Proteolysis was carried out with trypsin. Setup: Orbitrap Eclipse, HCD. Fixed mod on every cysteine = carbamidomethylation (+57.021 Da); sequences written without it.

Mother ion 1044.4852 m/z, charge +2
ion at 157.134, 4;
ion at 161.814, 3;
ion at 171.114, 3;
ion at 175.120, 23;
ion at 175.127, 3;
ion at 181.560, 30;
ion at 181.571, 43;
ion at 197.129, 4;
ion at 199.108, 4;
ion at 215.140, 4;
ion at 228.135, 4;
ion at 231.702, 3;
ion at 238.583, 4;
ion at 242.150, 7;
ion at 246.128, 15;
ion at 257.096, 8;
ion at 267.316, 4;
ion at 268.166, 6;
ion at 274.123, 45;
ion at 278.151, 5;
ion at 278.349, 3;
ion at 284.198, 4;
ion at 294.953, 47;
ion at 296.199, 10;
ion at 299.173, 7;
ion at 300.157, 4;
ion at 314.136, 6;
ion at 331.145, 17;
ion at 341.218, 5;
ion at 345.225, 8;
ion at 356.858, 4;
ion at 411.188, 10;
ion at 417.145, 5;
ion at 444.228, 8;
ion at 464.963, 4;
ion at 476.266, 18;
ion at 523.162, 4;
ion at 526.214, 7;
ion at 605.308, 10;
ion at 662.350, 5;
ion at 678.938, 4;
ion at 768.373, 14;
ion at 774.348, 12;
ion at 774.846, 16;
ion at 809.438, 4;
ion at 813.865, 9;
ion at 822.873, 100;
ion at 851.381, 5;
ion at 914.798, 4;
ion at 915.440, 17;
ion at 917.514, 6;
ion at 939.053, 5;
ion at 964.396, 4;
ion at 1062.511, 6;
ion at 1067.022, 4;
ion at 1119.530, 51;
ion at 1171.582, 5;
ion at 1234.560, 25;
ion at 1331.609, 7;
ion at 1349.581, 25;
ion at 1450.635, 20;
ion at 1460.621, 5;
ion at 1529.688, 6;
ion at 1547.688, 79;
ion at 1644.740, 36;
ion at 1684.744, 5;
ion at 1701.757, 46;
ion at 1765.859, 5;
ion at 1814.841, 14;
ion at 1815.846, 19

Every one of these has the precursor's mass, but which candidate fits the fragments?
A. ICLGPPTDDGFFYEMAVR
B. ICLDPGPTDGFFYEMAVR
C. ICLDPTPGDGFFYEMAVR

Result: A, ICLGPPTDDGFFYEMAVR. b and y ions that find a matching peak: 20 for A, 13 for B and 13 for C.

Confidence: 0.99
Identified fragments: 171.11 [int(LG)], 175.12 [y1], 199.11 [int(PT)], 246.13 [a2], 268.17 [int(LGP)], 274.12 [b2], 314.14 [int(PTD)], 331.15 [int(CLG)], 345.23 [y3], 411.19 [int(PPTD)], 444.23 [b4], 476.27 [y4], 526.21 [int(PPTDD)], 605.31 [y5], 768.37 [y6], 774.35 [y13++], 774.85 [y13++ isotope], 813.87 [y14-H2O++], 822.87 [y14++], 851.38 [y15++], 915.44 [y7], 1062.51 [y8], 1119.53 [y9], 1234.56 [y10], 1349.58 [y11], 1450.64 [y12], 1529.69 [y13-H2O], 1547.69 [y13], 1644.74 [y14], 1684.74 [y15-NH3], 1701.76 [y15], 1814.84 [y16], 1815.85 [y16 isotope]